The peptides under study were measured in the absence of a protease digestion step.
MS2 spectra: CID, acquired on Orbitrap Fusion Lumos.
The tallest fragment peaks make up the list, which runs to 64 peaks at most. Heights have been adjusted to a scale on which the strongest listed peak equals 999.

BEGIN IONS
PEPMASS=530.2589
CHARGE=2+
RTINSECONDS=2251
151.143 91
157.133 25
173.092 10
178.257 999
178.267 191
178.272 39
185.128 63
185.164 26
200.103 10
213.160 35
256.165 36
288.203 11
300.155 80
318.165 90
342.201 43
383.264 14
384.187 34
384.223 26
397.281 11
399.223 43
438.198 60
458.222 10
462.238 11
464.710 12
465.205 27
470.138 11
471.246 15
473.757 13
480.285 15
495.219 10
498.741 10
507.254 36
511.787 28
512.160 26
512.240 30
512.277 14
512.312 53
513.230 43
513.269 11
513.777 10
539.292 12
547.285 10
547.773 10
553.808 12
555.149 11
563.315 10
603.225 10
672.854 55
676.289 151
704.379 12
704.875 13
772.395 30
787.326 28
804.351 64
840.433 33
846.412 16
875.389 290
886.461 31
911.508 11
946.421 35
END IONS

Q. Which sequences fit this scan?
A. LAAQYEHDL (confident, 99%)

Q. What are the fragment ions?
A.
157.133 a(2)
185.128 b(2)
256.165 b(3)
384.187 y(3)
384.223 b(4)
438.198 y(7)²⁺
464.710 b(8)²⁺
465.205 y(8)-NH3²⁺
495.219 y(4)-H2O
513.230 y(4)
547.285 b(5)
676.289 y(5)
787.326 y(6)-NH3
804.351 y(6)
875.389 y(7)
946.421 y(8)

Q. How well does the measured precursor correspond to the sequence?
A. The theoretical value, m/z 530.2589, yields a relative error of 0.0 ppm.